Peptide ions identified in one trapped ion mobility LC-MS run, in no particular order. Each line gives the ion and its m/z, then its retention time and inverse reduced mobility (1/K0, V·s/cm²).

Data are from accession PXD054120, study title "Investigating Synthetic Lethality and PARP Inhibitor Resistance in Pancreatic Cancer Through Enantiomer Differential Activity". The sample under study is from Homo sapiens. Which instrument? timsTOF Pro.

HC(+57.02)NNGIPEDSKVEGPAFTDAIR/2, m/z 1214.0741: 29.3 min, 1/K0 1.241
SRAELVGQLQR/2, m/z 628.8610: 20.0 min, 1/K0 0.937
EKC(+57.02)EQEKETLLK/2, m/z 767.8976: 13.9 min, 1/K0 1.026
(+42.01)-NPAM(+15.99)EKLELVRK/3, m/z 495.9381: 32.4 min, 1/K0 0.781
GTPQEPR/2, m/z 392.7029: 8.4 min, 1/K0 0.746
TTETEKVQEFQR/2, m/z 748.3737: 17.7 min, 1/K0 1.016
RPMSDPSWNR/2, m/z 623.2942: 17.0 min, 1/K0 0.910
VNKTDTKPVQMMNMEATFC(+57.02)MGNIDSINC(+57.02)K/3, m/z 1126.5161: 40.5 min, 1/K0 1.069
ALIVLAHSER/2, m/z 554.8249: 23.0 min, 1/K0 0.928
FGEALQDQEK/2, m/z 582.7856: 24.0 min, 1/K0 0.899
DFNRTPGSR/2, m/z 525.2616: 12.9 min, 1/K0 0.847
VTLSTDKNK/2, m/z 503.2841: 10.3 min, 1/K0 0.862
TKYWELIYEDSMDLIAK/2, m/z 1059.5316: 58.6 min, 1/K0 1.238
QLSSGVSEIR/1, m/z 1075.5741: 21.3 min, 1/K0 1.198
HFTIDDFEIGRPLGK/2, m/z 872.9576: 37.9 min, 1/K0 1.154
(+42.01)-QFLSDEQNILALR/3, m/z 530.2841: 44.6 min, 1/K0 0.854
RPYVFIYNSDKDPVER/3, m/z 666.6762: 28.0 min, 1/K0 0.929
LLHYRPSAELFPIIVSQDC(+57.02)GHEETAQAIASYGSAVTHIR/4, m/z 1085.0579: 45.1 min, 1/K0 1.279
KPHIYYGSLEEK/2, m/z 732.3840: 18.9 min, 1/K0 1.021
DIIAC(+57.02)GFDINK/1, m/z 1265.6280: 38.1 min, 1/K0 1.304
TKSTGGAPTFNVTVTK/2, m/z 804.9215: 23.7 min, 1/K0 1.037
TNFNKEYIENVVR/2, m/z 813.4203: 29.5 min, 1/K0 1.066
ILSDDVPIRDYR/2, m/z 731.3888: 29.4 min, 1/K0 1.035
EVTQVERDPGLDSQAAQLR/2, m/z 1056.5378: 26.9 min, 1/K0 1.176
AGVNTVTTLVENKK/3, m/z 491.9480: 25.4 min, 1/K0 0.780
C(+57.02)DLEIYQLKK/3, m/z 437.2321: 27.5 min, 1/K0 0.748
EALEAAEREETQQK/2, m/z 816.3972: 17.6 min, 1/K0 1.082
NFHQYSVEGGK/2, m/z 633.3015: 15.9 min, 1/K0 0.933
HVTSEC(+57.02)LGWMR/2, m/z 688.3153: 26.3 min, 1/K0 0.961
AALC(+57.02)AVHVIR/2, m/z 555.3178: 22.9 min, 1/K0 0.923
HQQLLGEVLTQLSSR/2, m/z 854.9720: 42.4 min, 1/K0 1.110
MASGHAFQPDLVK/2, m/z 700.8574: 24.3 min, 1/K0 1.011
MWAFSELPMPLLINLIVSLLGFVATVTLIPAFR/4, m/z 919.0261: 59.2 min, 1/K0 1.167
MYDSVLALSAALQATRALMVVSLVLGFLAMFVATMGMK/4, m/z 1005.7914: 59.0 min, 1/K0 1.278
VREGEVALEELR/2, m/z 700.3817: 26.9 min, 1/K0 1.002
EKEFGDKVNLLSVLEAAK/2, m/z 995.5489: 43.1 min, 1/K0 1.184
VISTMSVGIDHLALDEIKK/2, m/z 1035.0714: 38.3 min, 1/K0 1.273
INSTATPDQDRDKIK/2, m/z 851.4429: 14.0 min, 1/K0 1.101
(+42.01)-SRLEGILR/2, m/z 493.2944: 20.3 min, 1/K0 0.843
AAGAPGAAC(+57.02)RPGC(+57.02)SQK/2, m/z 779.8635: 11.7 min, 1/K0 1.081
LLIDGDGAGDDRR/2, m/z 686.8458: 22.1 min, 1/K0 0.964
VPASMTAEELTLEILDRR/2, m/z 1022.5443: 47.9 min, 1/K0 1.281
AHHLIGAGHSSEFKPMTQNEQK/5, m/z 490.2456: 16.5 min, 1/K0 0.854
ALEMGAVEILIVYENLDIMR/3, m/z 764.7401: 59.1 min, 1/K0 1.025
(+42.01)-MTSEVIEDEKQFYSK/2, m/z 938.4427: 40.7 min, 1/K0 1.205
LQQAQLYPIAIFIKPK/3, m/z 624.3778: 46.3 min, 1/K0 0.942
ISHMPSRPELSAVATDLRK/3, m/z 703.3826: 26.8 min, 1/K0 1.003
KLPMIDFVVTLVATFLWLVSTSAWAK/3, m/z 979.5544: 58.9 min, 1/K0 1.230
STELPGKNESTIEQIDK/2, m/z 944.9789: 24.6 min, 1/K0 1.133
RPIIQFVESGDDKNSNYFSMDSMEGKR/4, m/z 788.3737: 36.3 min, 1/K0 1.010
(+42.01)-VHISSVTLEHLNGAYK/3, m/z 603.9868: 33.0 min, 1/K0 0.864
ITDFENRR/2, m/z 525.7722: 14.3 min, 1/K0 0.855
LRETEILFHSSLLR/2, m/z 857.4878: 35.4 min, 1/K0 1.147
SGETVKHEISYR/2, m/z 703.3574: 14.2 min, 1/K0 0.976
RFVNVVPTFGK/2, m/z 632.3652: 31.6 min, 1/K0 0.951
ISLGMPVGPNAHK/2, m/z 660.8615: 28.0 min, 1/K0 0.986
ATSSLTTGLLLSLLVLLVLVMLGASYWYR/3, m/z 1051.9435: 59.0 min, 1/K0 1.303
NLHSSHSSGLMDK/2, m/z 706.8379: 11.8 min, 1/K0 0.989
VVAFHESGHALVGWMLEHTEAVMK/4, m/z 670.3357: 45.1 min, 1/K0 0.977